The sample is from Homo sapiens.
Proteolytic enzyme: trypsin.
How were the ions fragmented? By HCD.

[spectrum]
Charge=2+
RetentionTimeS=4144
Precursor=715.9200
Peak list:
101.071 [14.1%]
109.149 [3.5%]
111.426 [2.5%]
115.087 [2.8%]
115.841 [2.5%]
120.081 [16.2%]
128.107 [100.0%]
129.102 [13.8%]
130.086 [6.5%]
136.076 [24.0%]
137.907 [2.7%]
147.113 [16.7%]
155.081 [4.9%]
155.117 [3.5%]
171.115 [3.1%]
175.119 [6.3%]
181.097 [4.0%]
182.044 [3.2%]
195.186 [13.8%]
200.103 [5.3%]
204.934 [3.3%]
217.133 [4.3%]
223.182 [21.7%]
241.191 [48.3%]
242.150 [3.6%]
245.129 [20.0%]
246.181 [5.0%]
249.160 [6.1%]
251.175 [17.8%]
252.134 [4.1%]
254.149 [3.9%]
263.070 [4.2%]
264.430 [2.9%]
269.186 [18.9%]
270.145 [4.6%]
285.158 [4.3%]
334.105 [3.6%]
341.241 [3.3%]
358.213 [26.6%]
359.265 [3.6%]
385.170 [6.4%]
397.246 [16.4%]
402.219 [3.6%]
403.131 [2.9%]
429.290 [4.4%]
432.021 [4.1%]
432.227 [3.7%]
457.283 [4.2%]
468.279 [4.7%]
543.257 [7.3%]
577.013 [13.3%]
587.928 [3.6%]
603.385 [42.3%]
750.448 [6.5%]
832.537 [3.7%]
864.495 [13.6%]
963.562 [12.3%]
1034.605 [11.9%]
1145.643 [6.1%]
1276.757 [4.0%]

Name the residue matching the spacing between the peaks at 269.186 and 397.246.
For a gap of 128.060, the match is glutamine (Q), with residue mass 128.059.

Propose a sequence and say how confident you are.
[Acetyl]-ILQAVNFPFLVK, probability 0.90

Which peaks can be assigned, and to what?
y1 +K (147.113), y2 +V (246.181), y3 +L (359.265), y5 +PF (603.385), y6 +F (750.448), y7 +N (864.495), y8 +V (963.562), y9 +A (1034.605), b2 +[Acetyl]-IL (269.186), b3 +Q (397.246), b4 +A (468.279), y1-H2O (129.102), y1-NH3 (130.086), y10-NH3 (1145.643), b2-H2O (251.175), a1 (128.107), a2 (241.191), internal QA (200.103), internal FP-CO (217.133), internal LQ (242.150), internal FP (245.129), internal AVN (285.158), internal PFL (358.213), internal AVNF (432.227), internal PFLV (457.283), Imm-Q (101.071), Imm-F (120.081)

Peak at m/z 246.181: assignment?
Ion y2 is the peak at m/z 246.181: the last 2 residues (VK), charge 1+.

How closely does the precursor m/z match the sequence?
The theoretical m/z is 715.9239, which gives an error of -5.5 ppm.